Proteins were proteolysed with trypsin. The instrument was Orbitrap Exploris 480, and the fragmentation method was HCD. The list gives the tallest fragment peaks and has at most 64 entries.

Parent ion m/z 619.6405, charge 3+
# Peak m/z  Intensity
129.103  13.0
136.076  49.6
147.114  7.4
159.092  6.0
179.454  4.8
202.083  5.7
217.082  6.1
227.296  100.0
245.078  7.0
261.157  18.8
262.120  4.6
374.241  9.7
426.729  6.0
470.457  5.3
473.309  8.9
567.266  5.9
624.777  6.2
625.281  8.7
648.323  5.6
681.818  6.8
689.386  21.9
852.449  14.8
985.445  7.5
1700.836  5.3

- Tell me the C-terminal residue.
  K, that is, lysine.

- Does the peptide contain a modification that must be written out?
  None to report.

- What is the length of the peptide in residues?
  15 residues.

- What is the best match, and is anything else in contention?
  1. WFNSILDEYSEVLNK - 0.99

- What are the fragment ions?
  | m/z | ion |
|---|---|
| 129.103 | y1-H2O |
| 136.076 | Imm-Y |
| 147.114 | y1 |
| 159.092 | Imm-W |
| 202.083 | internal NS |
| 217.082 | internal SE |
| 245.078 | internal DE |
| 261.157 | y2 |
| 262.120 | internal FN |
| 374.241 | y3 |
| 426.729 | y7 2+ |
| 473.309 | y4 |
| 648.323 | b5 |
| 689.386 | y6 |
| 852.449 | y7 |